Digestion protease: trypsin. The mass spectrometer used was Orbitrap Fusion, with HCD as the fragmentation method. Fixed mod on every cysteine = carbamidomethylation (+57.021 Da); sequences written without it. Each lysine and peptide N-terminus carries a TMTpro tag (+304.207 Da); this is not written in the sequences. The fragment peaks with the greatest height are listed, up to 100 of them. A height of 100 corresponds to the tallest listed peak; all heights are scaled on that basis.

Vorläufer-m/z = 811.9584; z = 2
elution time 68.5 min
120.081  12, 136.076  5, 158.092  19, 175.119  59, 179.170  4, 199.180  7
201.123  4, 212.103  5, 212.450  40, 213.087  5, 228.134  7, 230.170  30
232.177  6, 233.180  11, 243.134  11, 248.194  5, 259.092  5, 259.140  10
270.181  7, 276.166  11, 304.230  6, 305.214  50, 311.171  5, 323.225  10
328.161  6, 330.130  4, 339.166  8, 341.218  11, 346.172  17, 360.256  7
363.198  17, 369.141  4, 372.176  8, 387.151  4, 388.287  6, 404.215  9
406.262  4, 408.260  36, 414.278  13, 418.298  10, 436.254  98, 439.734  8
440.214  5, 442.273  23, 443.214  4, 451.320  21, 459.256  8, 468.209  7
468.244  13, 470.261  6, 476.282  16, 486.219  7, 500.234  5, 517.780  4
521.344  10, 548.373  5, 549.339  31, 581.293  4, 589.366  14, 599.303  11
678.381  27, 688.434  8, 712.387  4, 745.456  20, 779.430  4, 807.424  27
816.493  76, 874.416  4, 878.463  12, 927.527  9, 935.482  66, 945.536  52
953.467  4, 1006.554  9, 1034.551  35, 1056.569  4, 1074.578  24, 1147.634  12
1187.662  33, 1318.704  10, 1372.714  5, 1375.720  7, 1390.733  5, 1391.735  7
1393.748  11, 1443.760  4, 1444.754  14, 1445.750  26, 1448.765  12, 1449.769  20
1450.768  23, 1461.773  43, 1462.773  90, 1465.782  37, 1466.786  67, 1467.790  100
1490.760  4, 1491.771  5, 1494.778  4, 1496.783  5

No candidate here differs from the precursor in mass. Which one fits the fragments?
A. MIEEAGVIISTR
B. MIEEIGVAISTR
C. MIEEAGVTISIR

MIEEAGVIISTR, labeled A.

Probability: 99%
Assignments: 175.119 [y1 +R], 276.166 [y2 +T], 363.198 [y3 +S], 476.282 [y4 +I], 589.366 [y5 +I], 688.434 [y6 +V], 745.456 [y7 +G], 816.493 [y8 +A], 945.536 [y9 +E], 1074.578 [y10 +E], 1187.662 [y11 +I], 436.254 [b1 +M], 549.339 [b2 +I], 678.381 [b3 +E], 807.424 [b4 +E], 878.463 [b5 +A], 935.482 [b6 +G], 1034.551 [b7 +V], 1147.634 [b8 +I], 158.092 [y1-NH3], 259.140 [y2-NH3], 346.172 [y3-NH3], 459.256 [y4-NH3], 927.527 [y9-H2O], 1056.569 [y10-H2O], 408.260 [a1], 521.344 [a2], 779.430 [a4], 1006.554 [a7], 201.123 [int. IS], 228.134 [int. AGV], 243.134 [int. IE], 259.092 [int. EE], 270.181 [int. GVI], 330.130 [int. EEA], 341.218 [int. AGVI], 372.176 [int. IEE], 387.151 [int. EEAG], 443.214 [int. IEEA], 305.214 [cleaved tag]